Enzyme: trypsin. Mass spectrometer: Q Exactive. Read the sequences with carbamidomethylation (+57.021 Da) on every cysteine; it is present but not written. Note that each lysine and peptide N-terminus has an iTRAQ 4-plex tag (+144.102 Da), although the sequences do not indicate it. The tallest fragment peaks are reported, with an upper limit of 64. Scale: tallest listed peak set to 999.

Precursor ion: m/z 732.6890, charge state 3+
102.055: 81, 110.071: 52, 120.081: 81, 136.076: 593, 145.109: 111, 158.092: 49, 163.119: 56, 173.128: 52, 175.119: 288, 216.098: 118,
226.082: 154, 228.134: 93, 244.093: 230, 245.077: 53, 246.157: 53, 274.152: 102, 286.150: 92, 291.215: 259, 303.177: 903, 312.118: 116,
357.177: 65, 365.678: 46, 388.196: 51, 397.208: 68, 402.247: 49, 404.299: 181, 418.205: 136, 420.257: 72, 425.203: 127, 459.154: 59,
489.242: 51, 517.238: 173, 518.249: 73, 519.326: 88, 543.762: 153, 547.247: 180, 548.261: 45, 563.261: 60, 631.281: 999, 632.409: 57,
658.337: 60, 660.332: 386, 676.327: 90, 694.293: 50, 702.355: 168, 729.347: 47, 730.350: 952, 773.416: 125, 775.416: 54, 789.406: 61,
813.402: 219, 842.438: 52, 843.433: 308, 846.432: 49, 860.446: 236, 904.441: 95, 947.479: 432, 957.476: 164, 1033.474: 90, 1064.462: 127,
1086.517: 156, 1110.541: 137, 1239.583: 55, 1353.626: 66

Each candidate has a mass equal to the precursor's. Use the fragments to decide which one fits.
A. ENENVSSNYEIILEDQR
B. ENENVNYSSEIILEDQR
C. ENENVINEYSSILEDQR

Answer: C

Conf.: very strong, 99%
Peak assignments:
102.06  imm. E
136.08  imm. Y
145.11  whole tag
158.09  y_1-NH3
175.12  y_1
216.10  int(NE-CO)
226.08  int(NE-H2O)
228.13  int(IN)
244.09  int(NE)
245.08  int(ED)
246.16  a_1
274.15  b_1
286.15  y_2-NH3
303.18  y_2
357.18  int(INE)
388.20  b_2
418.21  y_3
489.24  a_3
517.24  b_3
547.25  y_4
631.28  b_4
660.33  y_5
702.36  a_5
730.35  b_5
773.42  y_6
842.44  y_7-H2O
843.43  b_6
860.45  y_7
947.48  y_8
957.48  b_7
1086.52  b_8
1110.54  y_9
1239.58  y_10
1353.63  y_11